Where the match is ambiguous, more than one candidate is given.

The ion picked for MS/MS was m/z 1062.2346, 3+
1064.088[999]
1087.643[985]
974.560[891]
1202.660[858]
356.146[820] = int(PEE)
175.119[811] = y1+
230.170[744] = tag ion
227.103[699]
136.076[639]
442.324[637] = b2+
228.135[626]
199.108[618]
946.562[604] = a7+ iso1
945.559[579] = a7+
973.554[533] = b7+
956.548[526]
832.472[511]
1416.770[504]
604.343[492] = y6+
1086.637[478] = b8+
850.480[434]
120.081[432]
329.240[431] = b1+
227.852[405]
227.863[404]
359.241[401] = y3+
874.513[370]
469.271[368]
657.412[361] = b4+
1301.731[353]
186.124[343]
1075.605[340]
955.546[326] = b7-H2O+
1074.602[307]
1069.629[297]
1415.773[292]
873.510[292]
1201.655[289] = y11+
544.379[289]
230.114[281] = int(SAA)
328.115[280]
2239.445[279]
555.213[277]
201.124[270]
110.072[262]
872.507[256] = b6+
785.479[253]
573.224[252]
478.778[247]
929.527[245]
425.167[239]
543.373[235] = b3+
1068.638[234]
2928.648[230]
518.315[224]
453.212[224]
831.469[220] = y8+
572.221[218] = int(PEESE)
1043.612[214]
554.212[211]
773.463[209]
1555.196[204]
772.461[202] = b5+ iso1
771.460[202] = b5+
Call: [TMT6plex]-VITNNTTLPEESELNVQELNLSSAALR - 99%
Chemical formula: C133[13C]4H231N36[15N]O49 | Precursor mass error: -0.2 ppm | Backbone bonds with an ion: 13 of 26 | Stretches of unproven order: P9-V16, Q17-L19, N20-L21, S22-A24, A25-L26

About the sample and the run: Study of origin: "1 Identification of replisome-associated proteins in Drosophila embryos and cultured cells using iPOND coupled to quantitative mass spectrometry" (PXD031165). The sample was taken from Drosophila melanogaster. Recorded for this sample: extract: iPOND streptavidin pull-down of EdU-labelled nascent chromatin; multiplexed conditions: EdU pulse and thymidine chase replicates. Proteins were proteolysed with trypsin. Ion dissociation was performed by HCD.